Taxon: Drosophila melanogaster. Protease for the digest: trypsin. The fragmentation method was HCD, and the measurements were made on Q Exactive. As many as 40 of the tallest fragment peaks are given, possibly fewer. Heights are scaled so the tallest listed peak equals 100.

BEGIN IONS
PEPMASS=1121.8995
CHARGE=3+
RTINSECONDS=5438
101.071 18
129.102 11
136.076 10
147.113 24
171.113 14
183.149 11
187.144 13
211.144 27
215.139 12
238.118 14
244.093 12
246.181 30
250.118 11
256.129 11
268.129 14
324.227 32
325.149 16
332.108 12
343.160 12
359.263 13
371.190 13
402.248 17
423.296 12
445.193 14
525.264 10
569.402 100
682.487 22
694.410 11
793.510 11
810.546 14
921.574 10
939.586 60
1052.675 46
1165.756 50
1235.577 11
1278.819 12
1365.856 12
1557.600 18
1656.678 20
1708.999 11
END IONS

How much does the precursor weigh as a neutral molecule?
3362.677 Da, the result of (m/z minus 1.00728) times 3.

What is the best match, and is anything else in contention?
LTDDVANDHDSMDQVSGPTSLLIEQLPLIVK 99%

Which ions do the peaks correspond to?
{"101.07": "imm Q", "129.10": "y(1)-H2O", "147.11": "y(1)", "171.11": "internal-VA", "183.15": "internal-LP-CO", "187.14": "a(2)", "211.14": "internal-LP", "215.14": "b(2)", "238.12": "internal-GPT-H2O", "244.09": "internal-DQ", "246.18": "y(2)", "256.13": "internal-GPT", "324.23": "internal-LPL", "332.11": "internal-TDD", "343.16": "internal-DQV", "359.26": "y(3)", "371.19": "internal-IEQ", "423.30": "internal-PLIV", "445.19": "b(4)", "569.40": "y(5)", "682.49": "y(6)", "793.51": "y(7)-NH3", "810.55": "y(7)", "921.57": "y(8)-H2O", "939.59": "y(8)", "1052.68": "y(9)", "1165.76": "y(10)", "1365.86": "y(12)", "1557.60": "b(14)", "1656.68": "b(15)"}

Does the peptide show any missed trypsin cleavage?
None were missed.